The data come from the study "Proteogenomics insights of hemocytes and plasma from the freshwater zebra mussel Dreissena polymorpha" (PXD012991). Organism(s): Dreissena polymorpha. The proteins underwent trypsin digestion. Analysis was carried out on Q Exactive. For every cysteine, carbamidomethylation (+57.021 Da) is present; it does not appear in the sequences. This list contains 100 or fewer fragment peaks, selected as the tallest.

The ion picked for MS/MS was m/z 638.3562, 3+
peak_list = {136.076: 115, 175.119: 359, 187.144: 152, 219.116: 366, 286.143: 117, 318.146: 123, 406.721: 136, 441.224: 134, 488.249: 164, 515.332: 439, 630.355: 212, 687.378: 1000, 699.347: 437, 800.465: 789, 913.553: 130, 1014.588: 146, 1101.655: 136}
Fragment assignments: 175.12: y1 +R; 515.33: y5; 630.36: y6 +D; 687.38: y7 +G; 800.47: y8 +I; 913.55: y9 +L; 1014.59: y10 +T; 318.15: b3 +M[Oxidation]VA; 488.25: b5 +VA; 699.35: b7 +PN; 219.12: a2
Top hit: M[Oxidation]VAVAPNLSTLIGDLVGAR
Confidence in the match: 99%
Other possibilities: none in contention
Mods: oxidation on M1
Formula: C83H145N23O26S
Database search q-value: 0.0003
Observed mass: 1912.047 Da
Residues the ladder does not order: M1-A3, V4-A5, P6-N7, L8-S9, L15-A18